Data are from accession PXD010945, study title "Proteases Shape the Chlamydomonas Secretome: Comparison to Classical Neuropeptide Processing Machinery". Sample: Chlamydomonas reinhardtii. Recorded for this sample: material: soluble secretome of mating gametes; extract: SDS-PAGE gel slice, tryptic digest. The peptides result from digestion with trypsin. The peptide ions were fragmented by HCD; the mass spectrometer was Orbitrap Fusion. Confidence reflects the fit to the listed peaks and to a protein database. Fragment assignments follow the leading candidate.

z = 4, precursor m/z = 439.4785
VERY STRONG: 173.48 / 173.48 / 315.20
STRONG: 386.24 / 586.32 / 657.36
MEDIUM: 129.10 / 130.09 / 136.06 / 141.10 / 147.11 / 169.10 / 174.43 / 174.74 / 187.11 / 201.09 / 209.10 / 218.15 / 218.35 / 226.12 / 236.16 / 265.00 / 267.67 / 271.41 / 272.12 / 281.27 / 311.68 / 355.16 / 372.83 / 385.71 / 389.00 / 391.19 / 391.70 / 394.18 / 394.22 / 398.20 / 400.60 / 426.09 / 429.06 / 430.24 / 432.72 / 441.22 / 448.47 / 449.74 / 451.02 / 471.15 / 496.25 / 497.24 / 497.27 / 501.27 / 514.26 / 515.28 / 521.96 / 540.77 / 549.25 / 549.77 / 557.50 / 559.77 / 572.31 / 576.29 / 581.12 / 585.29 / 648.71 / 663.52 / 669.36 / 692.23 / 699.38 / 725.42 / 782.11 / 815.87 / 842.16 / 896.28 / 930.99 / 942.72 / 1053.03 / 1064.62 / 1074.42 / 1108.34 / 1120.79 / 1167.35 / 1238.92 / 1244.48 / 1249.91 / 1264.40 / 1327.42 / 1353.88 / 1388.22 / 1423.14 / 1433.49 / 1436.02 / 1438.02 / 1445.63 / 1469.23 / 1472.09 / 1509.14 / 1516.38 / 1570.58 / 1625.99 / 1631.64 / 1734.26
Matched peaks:
129.10  y1-H2O+
130.09  y1-NH3+
147.11  y1+
218.15  y2+
226.12  b2-H2O+
272.12  int. EAA
315.20  y3+
355.16  b3-H2O+
385.71  b7++
386.24  y4+
398.20  int. PATQ
441.22  b8-NH3++
449.74  b8++
497.27  y5-H2O+
501.27  b4+
514.26  b9++
515.28  y5+
540.77  b10-H2O++
549.77  b10++
576.29  b11-H2O++
585.29  b11++
586.32  y6+
657.36  y7+
669.36  b6+
Possible sequences:
  KDEKPATQEAAAEAPAK: confident, 99%
Mass error: +0.1 ppm
Matched intensity: 35%
Bonds covered: 12 of 16
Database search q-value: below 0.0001
Observed mass: 1753.885 Da
Stretches of unproven order: K1-K4, P5-A6